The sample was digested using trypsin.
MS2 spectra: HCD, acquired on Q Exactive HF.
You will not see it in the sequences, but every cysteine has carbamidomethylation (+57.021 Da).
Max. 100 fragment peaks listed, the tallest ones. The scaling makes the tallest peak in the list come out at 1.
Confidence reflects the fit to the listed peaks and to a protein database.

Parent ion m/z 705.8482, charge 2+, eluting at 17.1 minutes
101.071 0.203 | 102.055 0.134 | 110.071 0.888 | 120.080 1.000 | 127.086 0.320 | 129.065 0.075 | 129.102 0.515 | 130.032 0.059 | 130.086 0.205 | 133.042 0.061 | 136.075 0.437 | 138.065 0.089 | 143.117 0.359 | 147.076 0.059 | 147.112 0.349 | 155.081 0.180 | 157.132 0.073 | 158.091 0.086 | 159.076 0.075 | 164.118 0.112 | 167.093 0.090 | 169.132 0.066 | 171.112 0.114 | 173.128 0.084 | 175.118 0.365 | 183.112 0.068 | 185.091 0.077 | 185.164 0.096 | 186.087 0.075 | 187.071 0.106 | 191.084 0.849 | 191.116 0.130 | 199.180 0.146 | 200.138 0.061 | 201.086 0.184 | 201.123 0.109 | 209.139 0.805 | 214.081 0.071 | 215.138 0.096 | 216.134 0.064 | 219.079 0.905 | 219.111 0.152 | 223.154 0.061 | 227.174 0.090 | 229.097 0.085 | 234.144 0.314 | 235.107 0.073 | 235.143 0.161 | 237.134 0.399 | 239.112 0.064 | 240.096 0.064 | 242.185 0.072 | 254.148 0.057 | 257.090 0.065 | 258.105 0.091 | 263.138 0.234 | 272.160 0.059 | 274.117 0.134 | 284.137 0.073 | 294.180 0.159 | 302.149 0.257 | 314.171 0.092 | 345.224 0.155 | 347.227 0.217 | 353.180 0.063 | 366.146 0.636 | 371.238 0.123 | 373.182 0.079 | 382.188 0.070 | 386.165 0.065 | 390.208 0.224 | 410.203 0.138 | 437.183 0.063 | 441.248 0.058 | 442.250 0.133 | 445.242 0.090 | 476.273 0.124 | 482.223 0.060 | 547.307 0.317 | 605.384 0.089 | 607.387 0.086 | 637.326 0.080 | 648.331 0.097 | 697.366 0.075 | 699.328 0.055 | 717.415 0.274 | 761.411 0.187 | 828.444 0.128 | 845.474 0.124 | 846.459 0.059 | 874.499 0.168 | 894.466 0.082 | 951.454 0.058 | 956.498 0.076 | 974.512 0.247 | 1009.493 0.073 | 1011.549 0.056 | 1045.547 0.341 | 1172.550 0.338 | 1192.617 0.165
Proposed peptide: M(ox)AFAEQGIAELSK - very high
Mods: oxidation on M1
Chemical formula: C61H99N15O21S
Precursor error: -3.0 ppm
Explained intensity: 43%
Cleavages seen: 10 of 12
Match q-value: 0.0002
Precursor neutral mass: 1409.682 Da
Order not fixed by the main ion series: M1-A2, G7-I8
Fragment assignments: 120.08 (imm(F)), 219.08 (b2), 191.08 (a2), 366.15 (b3), 129.10 (y1-18), 147.11 (y1), 1045.55 (y10), 547.31 (y5), 234.14 (y2), 717.42 (y7), 302.15 (b3-64), 974.51 (y9), 347.23 (y3), 130.09 (y1-17), 101.07 (imm(Q)), 155.08 (b2-64), 1192.62 (y11), 102.06 (imm(E)), 828.44 (y8-17), 476.27 (y4), 845.47 (y8), 314.17 (int. IAE), 956.50 (y9-18), 386.17 (int. AEQG), 216.13 (y2-18), 437.18 (b4)